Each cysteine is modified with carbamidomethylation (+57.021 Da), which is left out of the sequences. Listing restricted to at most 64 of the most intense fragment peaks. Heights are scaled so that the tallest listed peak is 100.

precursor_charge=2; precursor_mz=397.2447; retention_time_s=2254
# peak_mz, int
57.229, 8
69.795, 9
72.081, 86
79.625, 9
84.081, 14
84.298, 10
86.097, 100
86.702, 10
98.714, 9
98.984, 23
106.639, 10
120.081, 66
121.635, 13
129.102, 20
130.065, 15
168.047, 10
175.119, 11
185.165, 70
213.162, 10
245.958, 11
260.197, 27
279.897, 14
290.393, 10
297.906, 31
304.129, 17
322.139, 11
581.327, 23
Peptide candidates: {"VLSSFIK": "tentative, 45%"}
Interpreted peaks:
72.081	Imm-V
84.081	Imm-K-NH3
86.097	Imm-L/I
120.081	Imm-F
129.102	y1-H2O
185.165	a2
213.162	b2
260.197	y2
304.129	int(SSF-H2O)
322.139	int(SSF)
581.327	y5

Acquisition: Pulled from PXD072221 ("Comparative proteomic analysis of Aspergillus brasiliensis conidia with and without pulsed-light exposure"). The biological source of the sample is Aspergillus brasiliensis CBS 101740. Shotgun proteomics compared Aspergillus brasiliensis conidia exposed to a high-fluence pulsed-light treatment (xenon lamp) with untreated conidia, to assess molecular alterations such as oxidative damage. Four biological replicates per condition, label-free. Recorded for this sample: strain: CBS 101740; material: conidia; treatment: untreated control; dose: 0 J/cm2. The digesting enzyme was trypsin. Instrument = Q Exactive HF.